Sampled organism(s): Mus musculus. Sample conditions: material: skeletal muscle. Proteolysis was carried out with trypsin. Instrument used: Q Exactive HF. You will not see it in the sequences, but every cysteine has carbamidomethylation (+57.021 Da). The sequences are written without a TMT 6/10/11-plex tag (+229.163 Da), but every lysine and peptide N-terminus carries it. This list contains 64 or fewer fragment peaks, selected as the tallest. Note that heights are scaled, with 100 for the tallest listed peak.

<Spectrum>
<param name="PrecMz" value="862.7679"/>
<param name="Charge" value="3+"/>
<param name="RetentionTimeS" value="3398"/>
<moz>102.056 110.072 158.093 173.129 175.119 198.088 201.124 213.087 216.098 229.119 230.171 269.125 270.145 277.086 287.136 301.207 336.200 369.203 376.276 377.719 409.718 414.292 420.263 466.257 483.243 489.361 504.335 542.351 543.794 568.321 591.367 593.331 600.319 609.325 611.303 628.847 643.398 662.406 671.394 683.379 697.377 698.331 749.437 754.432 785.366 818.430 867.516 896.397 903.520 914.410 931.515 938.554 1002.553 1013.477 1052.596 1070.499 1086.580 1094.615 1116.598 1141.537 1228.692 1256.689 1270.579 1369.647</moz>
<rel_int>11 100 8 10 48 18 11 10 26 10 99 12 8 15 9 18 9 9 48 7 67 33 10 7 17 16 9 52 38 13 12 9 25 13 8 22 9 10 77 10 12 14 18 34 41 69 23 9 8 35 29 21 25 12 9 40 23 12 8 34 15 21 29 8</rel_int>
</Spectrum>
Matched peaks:
m/z 175.12: y(1) +R
m/z 369.20: y(3) +GH
m/z 483.24: y(5) +GG
m/z 611.30: y(6) +Q
m/z 698.33: y(7) +S
m/z 785.37: y(8) +S
m/z 914.41: y(9) +E
m/z 1013.48: y(10) +V
m/z 1070.50: y(11) +G
m/z 1141.54: y(12) +A
m/z 1270.58: y(13) +E
m/z 1369.65: y(14) +V
m/z 301.21: b(1) +A
m/z 414.29: b(2) +L
m/z 542.35: b(3) +Q
m/z 671.39: b(4) +E
m/z 818.43: b(5) +M[+15.9949]
m/z 931.52: b(6) +L
m/z 1002.55: b(7) +A
m/z 1116.60: b(8) +N
m/z 158.09: y(1)-NH3
m/z 896.40: y(9)-H2O
m/z 754.43: b(5)-CH4SO
m/z 867.52: b(6)-CH4SO
m/z 938.55: b(7)-CH4SO
m/z 1052.60: b(8)-CH4SO
m/z 643.40: a(4)
m/z 903.52: a(6)
m/z 173.13: TV-CO internal
m/z 198.09: NT-H2O internal
m/z 201.12: TV internal
m/z 216.10: NT internal
m/z 229.12: VE internal
m/z 269.13: ANT-H2O internal
m/z 277.09: EM[+15.9949] internal
m/z 287.14: ANT internal
m/z 102.06: immonium E
m/z 110.07: immonium H
m/z 230.17: intact tag
Best match: ALQEM[+15.9949]LANTVEAGVESSQGGGHR
Estimated probability: 99%
Formula: C103[13C]4H177N32[15N]O39S
Error: +4.3 ppm
Explained intensity: 70%
Organism: Mus musculus
Measured neutral mass: 2585.282 Da
Order not fixed by the main ion series: G21-H22